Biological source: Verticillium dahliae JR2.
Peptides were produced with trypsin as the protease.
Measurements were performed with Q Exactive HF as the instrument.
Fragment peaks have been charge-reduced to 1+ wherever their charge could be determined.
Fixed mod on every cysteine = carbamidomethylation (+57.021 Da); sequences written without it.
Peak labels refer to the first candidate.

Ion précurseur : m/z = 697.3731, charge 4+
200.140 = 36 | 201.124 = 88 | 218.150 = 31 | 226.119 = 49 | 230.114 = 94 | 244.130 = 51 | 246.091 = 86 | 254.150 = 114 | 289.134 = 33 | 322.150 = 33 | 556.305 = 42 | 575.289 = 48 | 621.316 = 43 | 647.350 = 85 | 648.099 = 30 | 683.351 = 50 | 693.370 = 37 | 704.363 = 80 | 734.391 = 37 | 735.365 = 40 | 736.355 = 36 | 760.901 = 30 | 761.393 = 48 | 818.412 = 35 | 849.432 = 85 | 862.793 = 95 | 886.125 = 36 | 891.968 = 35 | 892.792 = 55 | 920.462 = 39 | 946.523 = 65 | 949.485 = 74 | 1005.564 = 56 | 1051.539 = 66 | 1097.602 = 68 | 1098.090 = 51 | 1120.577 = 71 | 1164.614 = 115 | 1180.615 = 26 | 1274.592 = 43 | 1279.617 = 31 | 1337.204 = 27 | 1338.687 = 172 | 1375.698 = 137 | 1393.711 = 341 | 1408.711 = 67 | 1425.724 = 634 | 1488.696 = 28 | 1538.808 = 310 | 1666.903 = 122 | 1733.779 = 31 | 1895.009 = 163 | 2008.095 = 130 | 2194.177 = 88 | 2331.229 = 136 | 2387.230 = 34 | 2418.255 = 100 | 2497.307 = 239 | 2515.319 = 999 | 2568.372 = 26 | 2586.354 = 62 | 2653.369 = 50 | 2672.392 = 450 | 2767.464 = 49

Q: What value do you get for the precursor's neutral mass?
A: 2785.463 Da, from (m/z − 1.00728) × 4.

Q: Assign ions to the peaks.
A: y23 (2515.32) | y14 (1425.72) | y15 (1538.81) | y23-H2O (2497.31) | y13 (1338.69) | y18 (1895.01) | y21 (2331.23) | y19 (2008.10) | y16 (1666.90) | b3-H2O (254.15) | y22 (2418.26) | y24 3+ (862.79) | y20 (2194.18) | b2 (201.12) | y14-H2O 2+ (704.36) | b10 (1120.58) | y20 2+ (1097.60) | y14-NH3 (1408.71) | y9 (946.52) | y24 (2586.35) | b9 (1005.56) | int(DK) (244.13) | int(AGP) (226.12) | b6-H2O (575.29) | y15-NH3 2+ (761.39) | int(PSHWL) (621.32) | y16 3+ (556.31) | y7 (693.37) | int(PSH) (322.15) | y15-H2O 2+ (760.90) | y25 2+ (1337.20) | y24-H2O (2568.37) | y11 (1180.62)

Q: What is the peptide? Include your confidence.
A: {"LSAPSHWLLDKLSGTYAPRPSAGPHK": 0.99}

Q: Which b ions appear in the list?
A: b2, b9 and b10.

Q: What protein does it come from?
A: Myb-like domain-containing protein (VDGE_02544, A0A444RUF7), residues 538 to 563; it is shared, with other genes numbering 1.